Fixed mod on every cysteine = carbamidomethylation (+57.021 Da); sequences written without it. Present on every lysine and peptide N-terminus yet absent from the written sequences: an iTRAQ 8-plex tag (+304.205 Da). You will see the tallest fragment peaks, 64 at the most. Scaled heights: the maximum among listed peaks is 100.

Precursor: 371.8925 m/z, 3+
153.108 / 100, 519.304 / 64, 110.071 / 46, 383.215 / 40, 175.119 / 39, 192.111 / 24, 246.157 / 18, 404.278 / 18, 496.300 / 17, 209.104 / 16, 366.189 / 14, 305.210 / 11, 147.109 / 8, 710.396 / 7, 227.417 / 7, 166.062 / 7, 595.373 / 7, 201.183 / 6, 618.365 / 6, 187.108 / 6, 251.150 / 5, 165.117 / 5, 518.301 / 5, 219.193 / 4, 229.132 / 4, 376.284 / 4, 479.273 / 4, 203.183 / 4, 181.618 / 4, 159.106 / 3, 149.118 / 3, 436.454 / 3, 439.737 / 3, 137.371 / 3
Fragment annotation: 110.071 (immonium H), 175.119 (y1), 192.111 (y3²⁺), 209.104 (internal HA), 229.132 (y2-NH3), 246.157 (y2), 251.150 (internal IH), 305.210 (intact tag), 366.189 (y3-NH3), 376.284 (a1), 383.215 (y3), 404.278 (b1), 479.273 (y4-NH3), 496.300 (y4), 519.304 (b2), 595.373 (y5), 618.365 (b3), 710.396 (y6)
Peptide: VN(deam)VIHAR
Conf.: 0.99
Runners-up: -
PTMs: deamidation on N2
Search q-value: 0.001
Measured neutral mass: 1112.656 Da

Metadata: Sample: Capra hircus. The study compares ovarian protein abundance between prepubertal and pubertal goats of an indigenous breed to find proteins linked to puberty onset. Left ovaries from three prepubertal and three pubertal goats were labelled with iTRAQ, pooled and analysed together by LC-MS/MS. Sample details: strain: Anhui white goat; material: ovary; itraq mix: prepubertal and pubertal ovaries. Cleavage enzyme: trypsin. Instrument | Q Exactive HF.